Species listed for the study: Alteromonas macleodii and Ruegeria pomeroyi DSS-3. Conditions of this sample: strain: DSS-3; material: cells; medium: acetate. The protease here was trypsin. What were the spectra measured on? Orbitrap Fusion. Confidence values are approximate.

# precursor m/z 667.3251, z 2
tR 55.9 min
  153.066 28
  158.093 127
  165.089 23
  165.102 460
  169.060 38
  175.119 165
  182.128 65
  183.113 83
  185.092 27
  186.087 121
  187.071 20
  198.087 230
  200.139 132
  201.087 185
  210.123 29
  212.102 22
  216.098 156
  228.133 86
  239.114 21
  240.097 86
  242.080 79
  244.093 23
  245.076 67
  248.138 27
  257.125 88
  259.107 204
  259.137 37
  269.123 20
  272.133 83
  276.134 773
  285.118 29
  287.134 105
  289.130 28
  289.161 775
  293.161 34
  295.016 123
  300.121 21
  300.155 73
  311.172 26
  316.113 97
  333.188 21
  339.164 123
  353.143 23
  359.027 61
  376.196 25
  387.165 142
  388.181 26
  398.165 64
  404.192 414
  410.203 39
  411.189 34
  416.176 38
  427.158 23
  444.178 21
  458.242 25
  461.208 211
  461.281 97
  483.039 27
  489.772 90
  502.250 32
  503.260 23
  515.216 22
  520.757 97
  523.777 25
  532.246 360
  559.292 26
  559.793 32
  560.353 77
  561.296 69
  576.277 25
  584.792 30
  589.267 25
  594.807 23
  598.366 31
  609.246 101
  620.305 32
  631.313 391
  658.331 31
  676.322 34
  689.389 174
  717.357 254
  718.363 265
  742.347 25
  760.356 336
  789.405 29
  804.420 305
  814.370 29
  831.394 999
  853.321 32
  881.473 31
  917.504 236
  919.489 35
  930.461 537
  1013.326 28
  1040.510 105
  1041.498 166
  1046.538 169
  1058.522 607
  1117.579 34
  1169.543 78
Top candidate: FQQVAEVAGDNR
Estimated confidence: 0.99
Molecular formula: C56H88N18O20; Theoretical neutral mass: 1332.6422 Da; Error: -4.9 ppm; Share of listed intensity explained: 60%; Backbone bonds with an ion: 10 of 11; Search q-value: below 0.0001; Protein match: Methyltransferase, putative (SPO3655, Q5LMA8); Residues: 299-310; Neutral mass: 1332.636 Da; Order taken from the database: F1-Q2
Annotation:
175.12 → y1
289.16 → y2
461.21 → y4
532.25 → y5
631.31 → y6
760.36 → y7
831.39 → y8
1058.52 → y10
276.13 → b2
404.19 → b3
503.26 → b4
930.46 → b9
158.09 → y1-17
272.13 → y2-17
444.18 → y4-17
515.22 → y5-17
742.35 → y7-18
814.37 → y8-17
1040.51 → y10-18
1041.50 → y10-17
520.76 → y10-18^2
1169.54 → y11-17
584.79 → y11-18^2
259.11 → b2-17
387.17 → b3-17
248.14 → a2
376.20 → a3
200.14 → internal QV-28
201.09 → internal AE
228.13 → internal QV
244.09 → internal AGD
257.13 → internal QQ
300.16 → internal VAE